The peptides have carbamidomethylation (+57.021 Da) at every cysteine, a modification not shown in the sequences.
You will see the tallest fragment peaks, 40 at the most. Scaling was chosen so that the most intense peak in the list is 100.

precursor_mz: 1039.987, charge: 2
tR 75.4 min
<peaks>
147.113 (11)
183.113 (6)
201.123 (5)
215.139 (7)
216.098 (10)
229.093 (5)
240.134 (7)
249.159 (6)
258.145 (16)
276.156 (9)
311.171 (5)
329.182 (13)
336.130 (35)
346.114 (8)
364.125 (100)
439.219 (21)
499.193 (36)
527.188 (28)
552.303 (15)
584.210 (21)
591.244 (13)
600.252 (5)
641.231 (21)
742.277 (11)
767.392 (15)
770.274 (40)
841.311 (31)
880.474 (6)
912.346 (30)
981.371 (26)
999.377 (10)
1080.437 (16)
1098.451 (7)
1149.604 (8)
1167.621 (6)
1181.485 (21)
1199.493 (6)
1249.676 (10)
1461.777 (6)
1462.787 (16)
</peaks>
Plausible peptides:
#1 [-17.0265]-QDHYGGEAASVTLSQLYEK - 0.99
PTMs: cyclisation to pyroglutamate on the N-terminus
Share of listed intensity explained: 92%
Source protein: Rab GDP-dissociation inhibitor (GDI1, P39958)
Precursor neutral mass: 2077.959 Da
Annotation: 147.113: y(1), 276.156: y(2), 439.219: y(3), 552.303: y(4), 767.392: y(6), 880.474: y(7), 1167.621: y(10), 364.125: b(3), 527.188: b(4), 584.210: b(5), 641.231: b(6), 770.274: b(7), 841.311: b(8), 912.346: b(9), 999.377: b(10), 1098.451: b(11), 1199.493: b(12), 600.252: b(12)(2+), 258.145: y(2)-H2O, 1149.604: y(10)-H2O, 346.114: b(3)-H2O, 981.371: b(10)-H2O, 1080.437: b(11)-H2O, 1181.485: b(12)-H2O, 591.244: b(12)-H2O(2+), 336.130: a(3), 499.193: a(4), 742.277: a(7), 183.113: VT-H2O internal, 201.123: VT internal, 215.139: TL internal, 216.098: SQ internal, 311.171: LSQ-H2O internal, 329.182: LSQ internal

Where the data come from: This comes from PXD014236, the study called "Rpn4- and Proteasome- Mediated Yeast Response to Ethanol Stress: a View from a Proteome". Material from Saccharomyces cerevisiae was analysed. Sample details: medium: YPD. Protease used: trypsin. MS/MS acquired on Q Exactive HF.